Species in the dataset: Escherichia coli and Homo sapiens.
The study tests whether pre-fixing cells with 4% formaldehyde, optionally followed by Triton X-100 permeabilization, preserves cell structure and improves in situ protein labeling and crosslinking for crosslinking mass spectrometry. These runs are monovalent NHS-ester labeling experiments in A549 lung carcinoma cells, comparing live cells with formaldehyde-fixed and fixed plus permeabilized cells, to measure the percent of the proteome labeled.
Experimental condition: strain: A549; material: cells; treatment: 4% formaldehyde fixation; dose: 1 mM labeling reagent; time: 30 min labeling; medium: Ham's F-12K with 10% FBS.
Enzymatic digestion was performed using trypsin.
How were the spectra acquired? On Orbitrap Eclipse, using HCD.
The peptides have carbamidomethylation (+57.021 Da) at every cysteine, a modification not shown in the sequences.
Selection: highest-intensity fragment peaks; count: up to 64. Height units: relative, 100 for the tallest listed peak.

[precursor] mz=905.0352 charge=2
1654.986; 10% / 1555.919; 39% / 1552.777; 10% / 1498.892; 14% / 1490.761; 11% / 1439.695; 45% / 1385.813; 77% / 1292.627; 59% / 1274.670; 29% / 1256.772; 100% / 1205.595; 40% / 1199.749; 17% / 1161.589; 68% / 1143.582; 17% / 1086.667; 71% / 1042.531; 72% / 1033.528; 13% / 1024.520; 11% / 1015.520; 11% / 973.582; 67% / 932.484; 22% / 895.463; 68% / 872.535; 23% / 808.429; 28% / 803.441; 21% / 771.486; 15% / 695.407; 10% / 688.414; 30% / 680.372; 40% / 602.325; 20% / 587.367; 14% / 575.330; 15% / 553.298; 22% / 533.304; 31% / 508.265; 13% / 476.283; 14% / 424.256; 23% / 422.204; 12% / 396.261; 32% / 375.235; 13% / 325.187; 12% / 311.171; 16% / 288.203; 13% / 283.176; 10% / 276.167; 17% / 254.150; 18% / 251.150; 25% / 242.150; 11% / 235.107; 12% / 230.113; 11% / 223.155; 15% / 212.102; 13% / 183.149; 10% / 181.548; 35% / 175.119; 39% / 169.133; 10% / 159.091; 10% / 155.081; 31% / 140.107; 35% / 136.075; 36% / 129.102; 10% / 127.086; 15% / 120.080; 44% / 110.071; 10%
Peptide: GPVGLEGLLTTK(+56.03)WLLR, 0.90
Chemical formula: C85H141N21O22
Precursor error: -0.1 ppm
Intensity explained: 40%
Backbone bonds with an ion: 13 of 15
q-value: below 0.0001
Stretches of unproven order: G1-P2, W13-L14
Assigned peaks:
* 127.086 = a2
* 155.081 = b2
* 159.091 = immonium W
* 175.119 = y1
* 254.150 = b3
* 283.176 = a4
* 288.203 = y2
* 311.171 = b4
* 396.261 = a5
* 424.256 = b5
* 553.298 = b6
* 587.367 = y4
* 771.486 = y5
* 872.535 = y6
* 973.582 = y7
* 1086.667 = y8
* 1199.749 = y9
* 1256.772 = y10
* 1385.813 = y11
* 1498.892 = y12
* 1555.919 = y13
* 1654.986 = y14